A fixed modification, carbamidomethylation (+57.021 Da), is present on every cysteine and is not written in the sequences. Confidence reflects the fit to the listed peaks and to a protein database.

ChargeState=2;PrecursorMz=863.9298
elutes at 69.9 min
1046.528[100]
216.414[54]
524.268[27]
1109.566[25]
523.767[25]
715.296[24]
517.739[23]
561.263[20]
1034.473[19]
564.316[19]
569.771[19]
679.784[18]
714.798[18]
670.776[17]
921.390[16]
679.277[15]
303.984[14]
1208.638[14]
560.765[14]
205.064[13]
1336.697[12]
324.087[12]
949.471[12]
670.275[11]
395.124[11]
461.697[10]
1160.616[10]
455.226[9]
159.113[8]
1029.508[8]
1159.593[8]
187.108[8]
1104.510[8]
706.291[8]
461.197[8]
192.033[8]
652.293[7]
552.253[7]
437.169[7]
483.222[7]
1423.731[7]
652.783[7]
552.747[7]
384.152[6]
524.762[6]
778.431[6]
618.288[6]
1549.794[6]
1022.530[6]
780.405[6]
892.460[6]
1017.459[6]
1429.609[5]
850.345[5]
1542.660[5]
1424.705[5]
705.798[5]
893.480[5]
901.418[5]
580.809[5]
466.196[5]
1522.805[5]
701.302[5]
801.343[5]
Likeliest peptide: GM(+15.99)VSGAVSEISSSLTGTK
Match probability: 90%
Runners-up: none found
Calculated monoisotopic mass: 1725.8455 Da
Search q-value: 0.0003
Protein: Vacuolar proton pump subunit B (atp6v1b2, Q8QHA6)
Taxon: Danio rerio
Residues whose order the peaks leave open: G1-M2, G5-A6, S12-K18
Peaks accounted for: [(780.405, "y8"), (893.480, "y9 +I"), (1022.530, "y10 +E"), (1109.566, "y11 +S"), (1208.638, "y12 +V"), (1336.697, "y14 +GA"), (1423.731, "y15 +S"), (1522.805, "y16 +V"), (205.064, "b2 +GM(+15.99)"), (618.288, "b7"), (1034.473, "b11"), (455.226, "b6-CH4SO")]

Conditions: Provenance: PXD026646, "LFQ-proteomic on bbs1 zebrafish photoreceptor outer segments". The specimen is from Danio rerio. Sample details: material: photoreceptor outer segments (retina); genotype: wild type sibling; time: adult, 5 months; extract: sucrose gradient enriched outer segments. Digestion: trypsin. Data were collected with HCD fragmentation on Q Exactive HF.